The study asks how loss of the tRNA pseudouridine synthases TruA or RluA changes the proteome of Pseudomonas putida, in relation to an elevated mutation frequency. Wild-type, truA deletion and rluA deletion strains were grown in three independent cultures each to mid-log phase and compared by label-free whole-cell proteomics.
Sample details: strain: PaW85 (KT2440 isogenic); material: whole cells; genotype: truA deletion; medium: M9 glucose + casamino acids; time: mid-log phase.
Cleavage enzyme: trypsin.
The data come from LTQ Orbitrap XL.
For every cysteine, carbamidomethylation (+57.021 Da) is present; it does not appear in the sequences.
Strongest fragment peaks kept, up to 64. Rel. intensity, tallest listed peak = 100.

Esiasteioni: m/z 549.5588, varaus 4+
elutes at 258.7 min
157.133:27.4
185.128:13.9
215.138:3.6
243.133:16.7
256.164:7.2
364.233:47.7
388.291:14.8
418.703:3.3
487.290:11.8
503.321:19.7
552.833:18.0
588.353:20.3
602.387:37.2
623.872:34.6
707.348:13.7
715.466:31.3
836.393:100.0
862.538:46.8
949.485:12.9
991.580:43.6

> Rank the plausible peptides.
1) LLHPMDEIAAIEFLVDKLK: near certain, 99%

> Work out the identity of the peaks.
157.133  int IA-CO
185.128  int IA
215.138  int EI-CO
243.133  int EI
256.164  int IAA
364.233  b3
388.291  y3
418.703  b7^2+
487.290  y8-H2O^2+
503.321  y4
552.833  y9^2+
588.353  y10^2+
602.387  y5
623.872  y11^2+
707.348  b6
715.466  y6
836.393  b7
862.538  y7
949.485  b8
991.580  y8

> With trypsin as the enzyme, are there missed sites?
Missed cleavages: 1; C-terminal to K17.

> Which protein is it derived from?
Transcription termination factor Rho (rho, Q88CG7), residues 386 to 404.